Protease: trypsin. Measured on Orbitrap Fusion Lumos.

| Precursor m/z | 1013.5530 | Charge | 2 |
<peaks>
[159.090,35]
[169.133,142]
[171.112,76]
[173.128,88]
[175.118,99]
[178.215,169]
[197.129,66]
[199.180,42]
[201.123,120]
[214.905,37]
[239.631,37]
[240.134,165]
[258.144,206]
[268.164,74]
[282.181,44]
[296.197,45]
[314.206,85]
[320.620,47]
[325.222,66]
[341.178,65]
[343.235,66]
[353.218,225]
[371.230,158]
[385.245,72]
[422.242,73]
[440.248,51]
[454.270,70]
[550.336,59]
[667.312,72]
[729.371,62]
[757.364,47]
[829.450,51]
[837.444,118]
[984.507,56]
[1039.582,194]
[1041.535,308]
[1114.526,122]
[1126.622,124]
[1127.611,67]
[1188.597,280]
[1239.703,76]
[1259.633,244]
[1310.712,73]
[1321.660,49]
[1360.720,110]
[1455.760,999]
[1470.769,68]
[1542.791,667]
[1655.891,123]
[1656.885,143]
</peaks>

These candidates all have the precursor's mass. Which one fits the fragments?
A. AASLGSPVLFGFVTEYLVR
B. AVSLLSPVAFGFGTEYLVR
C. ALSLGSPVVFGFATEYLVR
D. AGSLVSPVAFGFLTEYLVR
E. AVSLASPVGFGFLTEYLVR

Option B. Number of matched b and y ions: 2 for A, 13 for B, 3 for C, 2 for D and 6 for E.

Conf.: high, 99%
What each peak is: 169.133 -> internal PV-28, 171.112 -> b2, 173.128 -> internal SL-28, 175.118 -> y1, 197.129 -> internal PV, 201.123 -> internal SL, 240.134 -> b3-18, 258.144 -> b3, 268.164 -> internal PVA, 296.197 -> internal SLL-18, 314.206 -> internal SLL, 343.235 -> a4, 353.218 -> b4-18, 371.230 -> b4, 550.336 -> y4, 837.444 -> y7, 984.507 -> y8, 1041.535 -> y9, 1188.597 -> y10, 1259.633 -> y11, 1455.760 -> y13, 1542.791 -> y14, 1655.891 -> y15, 1656.885 -> y15 isotope